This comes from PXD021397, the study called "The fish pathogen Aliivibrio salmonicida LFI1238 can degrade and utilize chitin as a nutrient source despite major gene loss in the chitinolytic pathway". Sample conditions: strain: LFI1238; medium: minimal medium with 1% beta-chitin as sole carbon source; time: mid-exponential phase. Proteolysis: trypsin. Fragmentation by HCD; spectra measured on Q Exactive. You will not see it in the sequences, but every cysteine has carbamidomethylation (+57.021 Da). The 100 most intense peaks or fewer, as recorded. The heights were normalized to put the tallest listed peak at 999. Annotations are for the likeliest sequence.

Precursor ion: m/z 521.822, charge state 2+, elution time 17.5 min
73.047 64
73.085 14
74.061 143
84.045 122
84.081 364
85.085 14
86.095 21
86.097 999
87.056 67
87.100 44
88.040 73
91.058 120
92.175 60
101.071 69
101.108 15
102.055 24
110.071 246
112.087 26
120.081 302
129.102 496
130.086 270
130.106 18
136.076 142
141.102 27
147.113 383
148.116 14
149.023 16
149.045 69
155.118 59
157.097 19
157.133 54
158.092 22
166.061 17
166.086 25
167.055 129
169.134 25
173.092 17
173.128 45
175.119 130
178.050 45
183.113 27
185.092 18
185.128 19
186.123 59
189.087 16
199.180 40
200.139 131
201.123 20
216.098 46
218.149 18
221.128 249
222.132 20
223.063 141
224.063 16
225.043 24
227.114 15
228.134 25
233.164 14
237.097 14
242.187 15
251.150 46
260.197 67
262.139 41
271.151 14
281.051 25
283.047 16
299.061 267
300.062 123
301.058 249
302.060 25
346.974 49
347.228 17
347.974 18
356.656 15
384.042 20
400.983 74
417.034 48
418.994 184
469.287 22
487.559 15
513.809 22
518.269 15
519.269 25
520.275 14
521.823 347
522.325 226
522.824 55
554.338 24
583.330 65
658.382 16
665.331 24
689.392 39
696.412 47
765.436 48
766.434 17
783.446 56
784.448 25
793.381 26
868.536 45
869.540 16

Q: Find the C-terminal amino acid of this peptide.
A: K = lysine.

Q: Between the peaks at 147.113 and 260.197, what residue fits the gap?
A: The interval measures 113.084 and matches leucine or isoleucine (L/I), residue mass 113.084.

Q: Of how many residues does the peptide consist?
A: It has 9 residues.

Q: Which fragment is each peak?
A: 84.081 [imm. K-17]; 85.085 [imm. K-17 M+1]; 86.097 [imm. L/I]; 87.056 [a1]; 87.100 [imm. L/I M+1]; 101.108 [imm. K]; 112.087 [imm. R-17]; 129.102 [y1-18]; 130.086 [y1-17]; 130.106 [y1-18 M+1]; 147.113 [y1]; 148.116 [y1 M+1]; 242.187 [y2-18]; 260.197 [y2]; 271.151 [b2]; 347.228 [y3]; 469.287 [b4]; 521.823 [parent^2]; 522.325 [parent^2 M+1]; 522.824 [parent^2 M+2]; 583.330 [b5]; 696.412 [b6]; 765.436 [b7-18]; 766.434 [b7-18 M+1]; 783.446 [b7]; 784.448 [b7 M+1]

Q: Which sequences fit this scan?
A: NRVVNLSIK - secure, 99%

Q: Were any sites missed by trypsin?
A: 1, located after R2.

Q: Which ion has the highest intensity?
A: The peak at m/z 86.097 belongs to imm. L/I, i.e. the immonium ion of leucine or isoleucine.